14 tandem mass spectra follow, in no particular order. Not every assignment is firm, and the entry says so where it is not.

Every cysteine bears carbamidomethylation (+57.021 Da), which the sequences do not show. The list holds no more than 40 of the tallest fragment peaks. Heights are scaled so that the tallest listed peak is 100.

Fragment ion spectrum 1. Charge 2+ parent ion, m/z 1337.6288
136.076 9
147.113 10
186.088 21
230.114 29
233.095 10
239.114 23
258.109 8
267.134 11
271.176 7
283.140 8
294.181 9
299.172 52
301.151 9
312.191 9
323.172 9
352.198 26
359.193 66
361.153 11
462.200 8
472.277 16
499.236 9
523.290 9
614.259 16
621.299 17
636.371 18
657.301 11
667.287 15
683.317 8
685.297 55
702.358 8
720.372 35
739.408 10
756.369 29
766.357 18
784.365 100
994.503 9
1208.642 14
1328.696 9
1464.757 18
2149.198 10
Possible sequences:
1) THLM[Oxidation]DAVPLTLGQEFSGYATQMTF, fairly confident, 90%
Explained intensity: 65%
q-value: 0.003
Cleavage: one end was not made by the enzyme
Labelled peaks:
267.134,y2
239.114,b2
352.198,b3
499.236,b4
614.259,b5
685.297,b6
784.365,b7
994.503,b9
1208.642,b11
621.299,b6-CH4SO
667.287,b6-H2O
720.372,b7-CH4SO
766.357,b7-H2O
657.301,a6
756.369,a7
283.140,ATQ-H2O internal
294.181,PLT-H2O internal
299.172,LGQ internal
301.151,ATQ internal
312.191,PLT internal
361.153,TQM internal
462.200,GQEF internal
136.076,imm(Y)

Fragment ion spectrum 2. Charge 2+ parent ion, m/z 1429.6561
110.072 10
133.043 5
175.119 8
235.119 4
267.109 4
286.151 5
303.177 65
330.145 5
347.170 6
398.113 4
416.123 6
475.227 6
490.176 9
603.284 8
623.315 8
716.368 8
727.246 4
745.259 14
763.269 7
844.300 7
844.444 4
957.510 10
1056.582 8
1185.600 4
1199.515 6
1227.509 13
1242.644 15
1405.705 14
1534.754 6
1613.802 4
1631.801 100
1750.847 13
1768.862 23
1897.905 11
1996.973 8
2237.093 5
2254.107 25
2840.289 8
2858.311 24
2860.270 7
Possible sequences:
1) EFACN[Ammonia-loss]GTVVEHPEYGEVLQLQGDQR, leaning, 75%
2) something else, doubtful, 25%
Labelled peaks:
175.119,y1
303.177,y2
475.227,y4
603.284,y5
716.368,y6
957.510,y8
1056.582,y9
1242.644,y11
1405.705,y12
1534.754,y13
1631.801,y14
1768.862,y15
1897.905,y16
1996.973,y17
2254.107,y20
763.269,b7
1227.509,b11
286.151,y2-NH3
1613.802,y14-H2O
1750.847,y15-H2O
2237.093,y20-NH3
330.145,b3-H2O
490.176,b4-H2O
745.259,b7-H2O
1199.515,a11
2858.311,p
235.119,HP internal
267.109,EH internal
416.123,CN[Ammonia-loss]GT internal
110.072,imm(H)
133.043,imm(C(cam))

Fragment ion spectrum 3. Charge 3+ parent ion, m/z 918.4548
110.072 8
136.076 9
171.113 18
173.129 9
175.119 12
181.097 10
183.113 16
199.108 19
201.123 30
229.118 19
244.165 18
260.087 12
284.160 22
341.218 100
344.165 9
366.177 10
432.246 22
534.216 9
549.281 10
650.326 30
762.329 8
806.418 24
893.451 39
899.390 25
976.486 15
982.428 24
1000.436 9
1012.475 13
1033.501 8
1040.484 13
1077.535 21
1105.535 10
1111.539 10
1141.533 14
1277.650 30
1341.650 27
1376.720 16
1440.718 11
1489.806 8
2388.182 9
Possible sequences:
1) LSTPTYGDLN[Deamidated]HLVSLTM[Oxidation]SGVTTCLR, leaning, 75%
2) something else, doubtful, 25%
Labelled peaks:
175.119,y1
549.281,y4
650.326,y5
806.418,y7
893.451,y8
1040.484,y9
1141.533,y10
1341.650,y12
1440.718,y13
201.123,b2
976.486,y9-CH4SO
1077.535,y10-CH4SO
1277.650,y12-CH4SO
1376.720,y13-CH4SO
1489.806,y14-CH4SO
2388.182,y22-CH4SO
183.113,b2-H2O
284.160,b3-H2O
173.129,a2
366.177,LN[Deamidated]H internal
534.216,PTYGD internal
110.072,imm(H)
136.076,imm(Y)

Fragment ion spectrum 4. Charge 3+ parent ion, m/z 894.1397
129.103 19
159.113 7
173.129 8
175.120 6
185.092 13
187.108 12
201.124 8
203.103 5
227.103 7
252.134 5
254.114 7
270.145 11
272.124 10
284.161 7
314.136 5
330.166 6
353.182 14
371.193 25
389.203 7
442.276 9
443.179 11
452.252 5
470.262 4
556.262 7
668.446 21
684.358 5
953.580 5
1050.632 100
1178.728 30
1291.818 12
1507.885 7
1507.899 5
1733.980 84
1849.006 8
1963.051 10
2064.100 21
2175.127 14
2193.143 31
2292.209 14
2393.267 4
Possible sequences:
1) VSTTVETNDPESEIKPGLDLLGPIR, confident, 99%
Explained intensity: 88%
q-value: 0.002
Cleavage: one end was not made by the enzyme
Labelled peaks:
175.120,y1
442.276,y4
668.446,y6
953.580,y9
1050.632,y10
1178.728,y11
1291.818,y12
1507.885,y14
1733.980,y16
1849.006,y17
1963.051,y18
2064.100,y19
2193.143,y20
2292.209,y21
2393.267,y22
187.108,b2
389.203,b4
2175.127,y20-H2O
270.145,b3-H2O
371.193,b4-H2O
470.262,b5-H2O
159.113,a2
173.129,TV-CO internal
185.092,TT-H2O internal
201.124,TV internal
203.103,TT internal
227.103,PE internal
314.136,PES internal
330.166,TVE internal
443.179,PESE internal
556.262,PESEI internal
684.358,PESEIK internal

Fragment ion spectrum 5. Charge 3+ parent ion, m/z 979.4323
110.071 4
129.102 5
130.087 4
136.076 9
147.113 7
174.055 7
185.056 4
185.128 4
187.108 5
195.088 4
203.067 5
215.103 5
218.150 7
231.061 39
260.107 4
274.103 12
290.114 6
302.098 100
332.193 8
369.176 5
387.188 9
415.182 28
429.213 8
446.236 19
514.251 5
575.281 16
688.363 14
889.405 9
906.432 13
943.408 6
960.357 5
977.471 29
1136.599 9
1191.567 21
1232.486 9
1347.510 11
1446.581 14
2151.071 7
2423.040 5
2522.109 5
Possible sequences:
1) DDAIVCNIGHFDCEVDVAW[Dioxidation]LENNAK, fairly confident, 90%
Explained intensity: 82%
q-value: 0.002
Source protein: Adenosylhomocysteinase (LOC118273496, A0A2H1VCY7)
Labelled peaks:
147.113,y1
218.150,y2
332.193,y3
446.236,y4
575.281,y5
688.363,y6
906.432,y7
977.471,y8
1191.567,y10
2423.040,y20
2522.109,y21
231.061,b2
302.098,b3
415.182,b4
514.251,b5
129.102,y1-H2O
130.087,y1-NH3
429.213,y4-NH3
889.405,y7-NH3
203.067,a2
274.103,a3
387.188,a4
185.128,AI internal
187.108,VD-CO internal
195.088,GH internal
215.103,VD internal
260.107,VC internal
290.114,AW[Dioxidation] internal
110.071,imm(H)

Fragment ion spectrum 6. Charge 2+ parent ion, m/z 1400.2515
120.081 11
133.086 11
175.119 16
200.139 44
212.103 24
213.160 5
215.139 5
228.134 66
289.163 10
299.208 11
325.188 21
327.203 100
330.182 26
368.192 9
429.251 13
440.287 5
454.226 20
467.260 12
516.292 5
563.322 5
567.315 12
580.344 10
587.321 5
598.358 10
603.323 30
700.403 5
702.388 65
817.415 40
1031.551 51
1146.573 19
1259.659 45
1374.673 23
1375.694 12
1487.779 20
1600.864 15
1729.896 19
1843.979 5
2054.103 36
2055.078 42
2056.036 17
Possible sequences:
1) NLVLTGFPNIEIIDLDTIDVSNLNR isolated at M+1, confident, 98%
Explained intensity: 80%
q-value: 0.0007
Labelled peaks:
175.119,y1
289.163,y2
516.292,y4
603.323,y5
702.388,y6
817.415,y7
1031.551,y9
1146.573,y10
1259.659,y11
1374.673,y12
1487.779,y13
1600.864,y14
1729.896,y15
2054.103,y18
228.134,b2
327.203,b3
440.287,b4
598.358,b6
580.344,b6-H2O
200.139,a2
299.208,a3
212.103,PN internal
213.160,LV internal
215.139,LT internal
325.188,PNI internal
567.315,PNIEI internal
120.081,imm(F)

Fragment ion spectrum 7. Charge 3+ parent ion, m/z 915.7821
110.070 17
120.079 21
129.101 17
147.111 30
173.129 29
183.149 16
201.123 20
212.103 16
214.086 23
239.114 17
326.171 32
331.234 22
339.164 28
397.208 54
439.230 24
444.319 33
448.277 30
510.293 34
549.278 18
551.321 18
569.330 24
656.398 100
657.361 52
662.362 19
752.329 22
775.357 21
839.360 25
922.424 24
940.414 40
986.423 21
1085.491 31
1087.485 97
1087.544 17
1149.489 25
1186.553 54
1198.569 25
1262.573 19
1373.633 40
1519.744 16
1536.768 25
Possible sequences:
1) HTGPGVLSM[Oxidation]ANAGPNTN[Ammonia-loss]GSQFFITTVK, doubtful, 15%
2) HTGPGVLSM[Oxidation]ANAGPN[Ammonia-loss]TNGSQFFITTVK, doubtful, 15%
3) something else, leaning, 70%
Labelled peaks, assuming the first:
147.111,y1
448.277,y4
1536.768,y14
239.114,b2
549.278,b6
662.362,b7
129.101,y1-H2O
1519.744,y14-NH3
110.070,imm(H)
120.079,imm(F)

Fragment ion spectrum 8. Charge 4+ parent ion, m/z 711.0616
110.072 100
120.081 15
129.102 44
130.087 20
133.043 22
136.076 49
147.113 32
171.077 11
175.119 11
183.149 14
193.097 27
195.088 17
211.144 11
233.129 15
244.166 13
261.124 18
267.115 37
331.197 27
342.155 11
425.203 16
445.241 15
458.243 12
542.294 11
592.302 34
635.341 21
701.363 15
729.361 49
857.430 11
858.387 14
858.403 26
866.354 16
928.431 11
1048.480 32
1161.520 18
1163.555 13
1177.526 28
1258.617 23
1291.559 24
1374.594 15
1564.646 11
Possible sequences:
1) HGFHIHEFGDNTN[Deamidated]GCTSAGAHFNPSK isolated at M+1, fairly confident, 85%
2) something else, doubtful, 15%
Explained intensity: 57%
Labelled peaks:
147.113,y1
331.197,y3
445.241,y4
857.430,y8
195.088,b2
342.155,b3
592.302,b5
729.361,b6
858.403,b7
1177.526,b10
1291.559,b11
1564.646,b14
129.102,y1-H2O
130.087,y1-NH3
1374.594,b12-H2O
701.363,a6
110.072,imm(H)
120.081,imm(F)
133.043,imm(C(cam))

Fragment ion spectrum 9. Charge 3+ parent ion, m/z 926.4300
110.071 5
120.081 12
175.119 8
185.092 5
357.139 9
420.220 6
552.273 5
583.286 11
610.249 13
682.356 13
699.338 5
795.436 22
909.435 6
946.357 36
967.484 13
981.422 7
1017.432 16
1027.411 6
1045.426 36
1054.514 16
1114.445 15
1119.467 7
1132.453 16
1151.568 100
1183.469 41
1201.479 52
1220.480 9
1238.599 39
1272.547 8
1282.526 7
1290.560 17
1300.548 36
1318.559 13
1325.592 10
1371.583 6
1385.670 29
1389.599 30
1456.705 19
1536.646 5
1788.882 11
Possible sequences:
1) TM[Oxidation]HGHDHNVSSVAFSPSGDIVYSASR isolated at M+3, fairly confident, 90%
Explained intensity: 86%
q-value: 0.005
Labelled peaks:
175.119,y1
420.220,y4
583.286,y5
682.356,y6
795.436,y7
967.484,y9
1054.514,y10
1151.568,y11
1238.599,y12
1385.670,y13
1456.705,y14
946.357,b8
1045.426,b9
1132.453,b10
610.249,b11^2
1318.559,b12
1389.599,b13
185.092,b2-CH4SO
981.422,b9-CH4SO
1027.411,b9-H2O
1114.445,b10-H2O
1201.479,b11-H2O
1300.548,b12-H2O
1325.592,b13-CH4SO
1371.583,b13-H2O
1017.432,a9
1290.560,a12
357.139,PSGD internal
110.071,imm(H)
120.081,imm(F)

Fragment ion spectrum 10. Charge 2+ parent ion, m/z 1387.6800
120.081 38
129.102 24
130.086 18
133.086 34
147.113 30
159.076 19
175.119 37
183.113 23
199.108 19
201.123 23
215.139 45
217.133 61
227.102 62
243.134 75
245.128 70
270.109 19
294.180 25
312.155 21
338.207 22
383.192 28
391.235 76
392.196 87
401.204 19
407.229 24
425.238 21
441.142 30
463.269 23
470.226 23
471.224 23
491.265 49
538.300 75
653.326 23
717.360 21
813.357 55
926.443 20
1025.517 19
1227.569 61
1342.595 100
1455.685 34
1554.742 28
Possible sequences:
1) ELLSASPEPFFVLN[Deamidated]SDVICDFPFK isolated at M+2, fairly confident, 90%
Explained intensity: 83%
Labelled peaks:
147.113,y1
294.180,y2
391.235,y3
538.300,y4
653.326,y5
813.357,y6
926.443,y7
1025.517,y8
1227.569,y10
1342.595,y11
1455.685,y12
1554.742,y13
243.134,b2
129.102,y1-H2O
130.086,y1-NH3
338.207,b3-H2O
425.238,b4-H2O
215.139,a2
159.076,SA internal
183.113,LS-H2O internal
199.108,PE-CO internal
201.123,LS internal
217.133,PF-CO internal
227.102,PE internal
245.128,PF internal
392.196,PFF internal
471.224,PEPF internal
491.265,PFFV internal
717.360,PEPFFV internal
120.081,imm(F)

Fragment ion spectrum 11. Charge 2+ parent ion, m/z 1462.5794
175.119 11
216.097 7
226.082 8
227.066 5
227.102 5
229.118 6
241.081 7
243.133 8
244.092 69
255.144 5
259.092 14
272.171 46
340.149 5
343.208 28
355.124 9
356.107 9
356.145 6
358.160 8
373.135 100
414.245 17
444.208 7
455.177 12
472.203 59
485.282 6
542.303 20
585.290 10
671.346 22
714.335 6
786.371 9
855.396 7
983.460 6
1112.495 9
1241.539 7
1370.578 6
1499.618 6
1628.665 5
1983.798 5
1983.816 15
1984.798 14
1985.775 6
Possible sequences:
1) NEEVIEEPEEEEEEEQS[Phospho]DEGAAAPR, confident, 98%
Explained intensity: 94%
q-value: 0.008
Source protein: Chromodomain-helicase-DNA-binding protein Mi-2 homolog isoform X1 (LOC118266664, A0A2H1WZF7)
Labelled peaks:
175.119,y1
272.171,y2
343.208,y3
414.245,y4
485.282,y5
542.303,y6
671.346,y7
786.371,y8
244.092,b2
373.135,b3
472.203,b4
585.290,b5
714.335,b6
255.144,y2-NH3
855.396,y9-H3PO4
983.460,y10-H3PO4
1112.495,y11-H3PO4
1241.539,y12-H3PO4
1370.578,y13-H3PO4
1499.618,y14-H3PO4
1628.665,y15-H3PO4
1983.798,y18-H3PO4
226.082,b2-H2O
227.066,b2-NH3
355.124,b3-H2O
356.107,b3-NH3
455.177,b4-NH3
216.097,a2
444.208,a4
227.102,EP internal
229.118,EV internal
241.081,EE-H2O internal
243.133,IE internal
259.092,EE internal
340.149,EEV-H2O internal
356.145,EEP internal
358.160,EEV internal

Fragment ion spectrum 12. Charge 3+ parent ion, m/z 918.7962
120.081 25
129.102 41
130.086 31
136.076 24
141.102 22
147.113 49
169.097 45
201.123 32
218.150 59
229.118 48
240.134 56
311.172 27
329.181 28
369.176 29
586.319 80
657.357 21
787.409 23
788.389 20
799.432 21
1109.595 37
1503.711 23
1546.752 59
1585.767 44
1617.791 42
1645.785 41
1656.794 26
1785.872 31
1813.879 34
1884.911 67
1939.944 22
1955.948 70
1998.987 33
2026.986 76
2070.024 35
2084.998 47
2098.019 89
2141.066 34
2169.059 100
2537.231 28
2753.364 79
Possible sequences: unassigned

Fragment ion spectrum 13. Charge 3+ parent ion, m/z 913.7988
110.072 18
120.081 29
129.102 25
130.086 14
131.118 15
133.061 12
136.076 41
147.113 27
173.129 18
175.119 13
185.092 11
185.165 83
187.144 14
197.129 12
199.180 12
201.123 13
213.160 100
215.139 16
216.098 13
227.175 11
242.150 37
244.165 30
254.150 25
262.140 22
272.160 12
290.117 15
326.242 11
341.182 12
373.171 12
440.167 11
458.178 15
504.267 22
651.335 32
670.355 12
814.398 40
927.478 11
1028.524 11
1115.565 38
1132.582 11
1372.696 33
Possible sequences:
1) ITGMLLEIDNSELLHM[Oxidation]LEHGESLK isolated at M+1, tentative, 55%
2) ITGM[Oxidation]LLEIDNSELLHMLEHGESLK isolated at M+1, doubtful, 5%
3) something else, tentative, 40%
Labelled peaks, assuming the first:
147.113,y1
670.355,y6
215.139,b2
272.160,b3
129.102,y1-H2O
130.086,y1-NH3
1132.582,y10-CH4SO
197.129,b2-H2O
254.150,b3-H2O
187.144,a2
244.165,a3
110.072,imm(H)

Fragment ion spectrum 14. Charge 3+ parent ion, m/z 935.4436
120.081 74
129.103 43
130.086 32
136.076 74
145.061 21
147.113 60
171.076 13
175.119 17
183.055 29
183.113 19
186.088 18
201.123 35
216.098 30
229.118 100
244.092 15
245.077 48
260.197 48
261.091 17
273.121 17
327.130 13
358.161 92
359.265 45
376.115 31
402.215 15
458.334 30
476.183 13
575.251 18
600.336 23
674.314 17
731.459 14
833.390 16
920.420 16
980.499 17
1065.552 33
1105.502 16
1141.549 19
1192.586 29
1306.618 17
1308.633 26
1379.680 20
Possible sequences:
1) SGAYGQLFRPDNFVFGQSGAGNNW[Oxidation]AK, doubtful, 35%
2) something else, leaning, 65%
Labelled peaks:
147.113,y1
833.390,y8
920.420,y9
1105.502,y11
145.061,b2
216.098,b3
980.499,b9
1192.586,b11
1306.618,b12
129.103,y1-H2O
130.086,y1-NH3
201.123,y2-NH3
402.215,y3-H2O
186.088,GAG internal
273.121,GQS internal
327.130,PDN internal
120.081,imm(F)
136.076,imm(Y)

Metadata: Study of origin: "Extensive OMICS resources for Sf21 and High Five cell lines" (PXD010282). Species in the dataset: Spodoptera frugiperda and Trichoplusia ni. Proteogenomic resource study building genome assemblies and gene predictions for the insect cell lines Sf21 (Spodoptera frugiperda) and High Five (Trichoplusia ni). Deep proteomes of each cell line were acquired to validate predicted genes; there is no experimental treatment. Proteins were subjected to digestion with trypsin. Fragments with a clear isotope pattern were recalculated as singly charged ions.